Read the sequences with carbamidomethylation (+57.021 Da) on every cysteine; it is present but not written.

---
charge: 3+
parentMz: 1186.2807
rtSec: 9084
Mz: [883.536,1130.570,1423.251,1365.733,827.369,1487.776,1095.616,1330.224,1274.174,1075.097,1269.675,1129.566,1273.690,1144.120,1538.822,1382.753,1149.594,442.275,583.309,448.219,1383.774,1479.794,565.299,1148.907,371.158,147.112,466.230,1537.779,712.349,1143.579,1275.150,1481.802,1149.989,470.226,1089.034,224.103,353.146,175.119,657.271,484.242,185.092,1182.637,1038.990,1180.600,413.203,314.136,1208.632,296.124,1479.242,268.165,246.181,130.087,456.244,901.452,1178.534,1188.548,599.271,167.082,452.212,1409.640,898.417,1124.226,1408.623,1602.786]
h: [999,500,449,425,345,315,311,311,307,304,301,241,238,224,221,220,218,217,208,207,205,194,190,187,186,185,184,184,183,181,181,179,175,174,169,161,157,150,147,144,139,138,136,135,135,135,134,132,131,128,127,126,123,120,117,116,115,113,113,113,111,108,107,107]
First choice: IGPSEVEN(+0.98)ALMEHPAVVETAVISSPDPVRGEVVK, very likely
Modifications: deamidation on N8
Backbone bonds with an ion: 15 of 33
Protein: Acyl-coenzyme A synthetase ACSM2A, mitochondrial (ACSM2A, Q08AH3)
Species: Homo sapiens
Observed mass: 3555.820 Da
Fragment annotation:
ion	m/z
y1-NH3	130.087
y1	147.112
int. PS-H2O	167.082
int. PS	185.092
y2	246.181
b3	268.165
int. PSE-H2O	296.124
int. PSE	314.136
int. GPSE	371.158
int. PSEV	413.203
y8 2+	442.275
a5	456.244
b5-H2O	466.230
b5	484.242
b6-H2O	565.299
b6	583.309
int. PSEVEN(+0.98)	657.271
b7	712.349
b8	827.369
y8	883.536
b9	898.417
y21 2+	1075.097
y10	1095.616
precursor-NH3 3+	1180.600
y11	1182.637
y12	1269.675
y24 2+	1273.690
y25 2+	1330.224
y26 2+	1365.733
y13	1382.753
b13	1408.623
y27 2+	1423.251
y28-NH3 2+	1479.242
y28 2+	1487.776

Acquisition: organism=Homo sapiens. Experimental condition: method: Q Exactive, LC-MS/MS. Proteolytic enzyme: trypsin. Fragmentation used: HCD.